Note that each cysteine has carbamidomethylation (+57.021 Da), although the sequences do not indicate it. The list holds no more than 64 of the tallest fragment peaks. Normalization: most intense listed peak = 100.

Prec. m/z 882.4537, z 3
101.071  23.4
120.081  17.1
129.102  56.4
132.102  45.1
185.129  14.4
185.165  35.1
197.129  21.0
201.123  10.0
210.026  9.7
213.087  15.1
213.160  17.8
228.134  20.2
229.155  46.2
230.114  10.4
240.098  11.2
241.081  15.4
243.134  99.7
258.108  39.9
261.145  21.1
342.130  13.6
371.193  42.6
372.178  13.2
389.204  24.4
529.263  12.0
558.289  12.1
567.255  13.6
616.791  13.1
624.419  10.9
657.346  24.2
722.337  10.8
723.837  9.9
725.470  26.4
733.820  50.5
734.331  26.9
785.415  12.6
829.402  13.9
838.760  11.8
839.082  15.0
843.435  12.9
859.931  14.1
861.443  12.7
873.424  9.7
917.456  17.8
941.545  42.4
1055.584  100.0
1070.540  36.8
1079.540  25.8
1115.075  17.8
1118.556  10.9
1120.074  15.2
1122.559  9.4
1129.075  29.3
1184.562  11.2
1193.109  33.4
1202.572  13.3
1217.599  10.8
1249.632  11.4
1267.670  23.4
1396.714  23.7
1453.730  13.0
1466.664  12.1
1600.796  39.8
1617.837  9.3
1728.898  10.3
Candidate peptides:
- VIAARITSENPDEGFKPSSGTVQEL (confidence 99%)
Theoretical neutral mass: 2644.3344 Da
Explained intensity: 65%
Specificity: one end was not made by the enzyme
Ion assignments: imm Q 101.071 | imm F 120.081 | y1 132.102 | internal IA 185.129 | a2 185.165 | internal TV 201.123 | internal PD 213.087 | b2 213.160 | internal VQ 228.134 | internal QE-CO 230.114 | internal QE-H2O 240.098 | y2-H2O 243.134 | internal QE 258.108 | y2 261.145 | internal PDE 342.130 | y3-H2O 371.193 | y3-NH3 372.178 | y3 389.204 | internal PSSGTV 529.263 | b6 624.419 | b7 725.470 | y9 917.456 | b9 941.545 | b10 1055.584 | b21-H2O++ 1070.540 | b21++ 1079.540 | b22-H2O++ 1120.074 | b22++ 1129.075 | b23++ 1193.109 | y12 1249.632 | b12 1267.670 | b13 1396.714 | b14 1453.730 | b15 1600.796 | b16 1728.898

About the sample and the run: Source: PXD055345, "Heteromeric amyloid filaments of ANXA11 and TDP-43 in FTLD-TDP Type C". The sample originates from Homo sapiens. Sample details: material: prefrontal cortex, sarkosyl-insoluble filament extract; clinical group: FTLD-TDP type C; extract: sarkosyl-insoluble, chymotrypsin digest; fraction: 3. Digestion enzyme: chymotrypsin. Mass spectrometer Q Exactive Plus, fragmentation HCD.